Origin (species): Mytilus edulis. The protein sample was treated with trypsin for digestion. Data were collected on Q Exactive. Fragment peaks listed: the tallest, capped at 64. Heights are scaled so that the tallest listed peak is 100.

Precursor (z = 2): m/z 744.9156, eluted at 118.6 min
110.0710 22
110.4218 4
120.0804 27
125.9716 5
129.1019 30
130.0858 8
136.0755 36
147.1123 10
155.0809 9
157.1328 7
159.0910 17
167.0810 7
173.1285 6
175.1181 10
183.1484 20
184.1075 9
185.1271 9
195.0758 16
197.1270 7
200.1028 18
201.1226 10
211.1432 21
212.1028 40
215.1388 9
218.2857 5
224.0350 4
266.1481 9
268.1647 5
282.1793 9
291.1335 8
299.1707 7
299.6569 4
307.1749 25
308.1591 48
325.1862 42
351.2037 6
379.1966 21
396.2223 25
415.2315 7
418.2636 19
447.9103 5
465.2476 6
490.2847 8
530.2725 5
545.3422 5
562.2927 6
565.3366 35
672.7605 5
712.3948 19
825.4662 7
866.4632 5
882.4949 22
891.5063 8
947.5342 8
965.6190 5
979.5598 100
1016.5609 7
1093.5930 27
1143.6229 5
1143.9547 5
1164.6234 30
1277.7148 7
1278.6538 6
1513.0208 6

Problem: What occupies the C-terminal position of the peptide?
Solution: K, lysine.

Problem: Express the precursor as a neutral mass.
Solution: A neutral mass of 1487.817 Da follows from (m/z − 1.00728) × 2.

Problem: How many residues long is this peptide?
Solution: It contains 14 residues.

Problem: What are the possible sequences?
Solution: NPLANPGLFFGTLK
Certainty: 99%
Could also be: none in contention

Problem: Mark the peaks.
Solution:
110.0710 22 ?
110.4218 4 ?
120.0804 27 Imm-F
125.9716 5 ?
129.1019 30 y1-18
130.0858 8 y1-17
136.0755 36 ?
147.1123 10 y1
155.0809 9 int PG
157.1328 7 int LA-28
159.0910 17 ?
167.0810 7 ?
173.1285 6 ?
175.1181 10 ?
183.1484 20 int PL-28
184.1075 9 a2
185.1271 9 int LA
195.0758 16 b2-17
197.1270 7 int TL-18
200.1028 18 ?
201.1226 10 ?
211.1432 21 int PL
212.1028 40 b2
215.1388 9 int TL
218.2857 5 ?
224.0350 4 ?
266.1481 9 ?
268.1647 5 int PGL
282.1793 9 int PLA
291.1335 8 ?
299.1707 7 int LAN
299.6569 4 ?
307.1749 25 b3-18
308.1591 48 b3-17
325.1862 42 b3
351.2037 6 ?
379.1966 21 b4-17
396.2223 25 b4
415.2315 7 int PGLF
418.2636 19 y4
447.9103 5 ?
465.2476 6 int GLFF
490.2847 8 y9^2+
530.2725 5 ?
545.3422 5 ?
562.2927 6 ?
565.3366 35 y5
672.7605 5 ?
712.3948 19 y6
825.4662 7 ?
866.4632 5 ?
882.4949 22 y8
891.5063 8 ?
947.5342 8 ?
965.6190 5 ?
979.5598 100 y9
1016.5609 7 ?
1093.5930 27 y10
1143.6229 5 ?
1143.9547 5 ?
1164.6234 30 y11
1277.7148 7 y12
1278.6538 6 ?
1513.0208 6 ?